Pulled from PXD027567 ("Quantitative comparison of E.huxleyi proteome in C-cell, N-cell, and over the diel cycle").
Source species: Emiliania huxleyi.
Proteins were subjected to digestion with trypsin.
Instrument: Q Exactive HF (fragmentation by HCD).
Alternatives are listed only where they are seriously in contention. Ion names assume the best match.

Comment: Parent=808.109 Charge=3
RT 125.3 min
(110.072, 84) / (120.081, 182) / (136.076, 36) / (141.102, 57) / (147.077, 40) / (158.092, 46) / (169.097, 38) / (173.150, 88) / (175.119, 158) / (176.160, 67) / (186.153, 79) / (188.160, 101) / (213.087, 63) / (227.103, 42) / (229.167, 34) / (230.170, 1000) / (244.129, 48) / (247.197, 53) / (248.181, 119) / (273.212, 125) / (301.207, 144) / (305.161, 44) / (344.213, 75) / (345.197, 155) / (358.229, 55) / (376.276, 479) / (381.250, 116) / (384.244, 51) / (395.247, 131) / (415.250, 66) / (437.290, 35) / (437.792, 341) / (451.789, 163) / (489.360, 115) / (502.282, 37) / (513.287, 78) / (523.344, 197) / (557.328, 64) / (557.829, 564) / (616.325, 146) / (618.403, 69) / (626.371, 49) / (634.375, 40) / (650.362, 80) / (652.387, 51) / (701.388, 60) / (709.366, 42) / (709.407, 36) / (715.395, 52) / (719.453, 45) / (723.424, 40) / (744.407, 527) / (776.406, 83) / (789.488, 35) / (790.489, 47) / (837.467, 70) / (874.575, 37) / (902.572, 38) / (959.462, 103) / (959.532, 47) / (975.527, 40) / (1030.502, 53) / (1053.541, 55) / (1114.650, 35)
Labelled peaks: 120.081 [imm(F)] | 230.170 [cleaved tag] | 345.197 [b1] | 376.276 [y1] | 395.247 [b3²⁺] | 451.789 [b4²⁺] | 523.344 [y2] | 557.829 [b6²⁺] | 634.375 [y3-H2O] | 652.387 [y3] | 723.424 [y4] | 789.488 [b3] | 837.467 [y5] | 874.575 [a4] | 902.572 [b4] | 1053.541 [y7] | 1114.650 [b6]
Potential peptides:
1) (tmt)-DK(tmt)SLPDPASTDNAEFK(tmt) (confidence 99%)
Mods: a TMT 6/10/11-plex tag on the N-terminus, a TMT 6/10/11-plex tag on K2 and a TMT 6/10/11-plex tag on K16 | Molecular formula: C98[13C]12H175N22[15N]3O35 | Calculated mass: 2421.2996 Da | Explained intensity: 45% | Observed mass: 2421.305 Da | Order taken from the database: K2-S3, P5-D6, P7-S9, T10-D11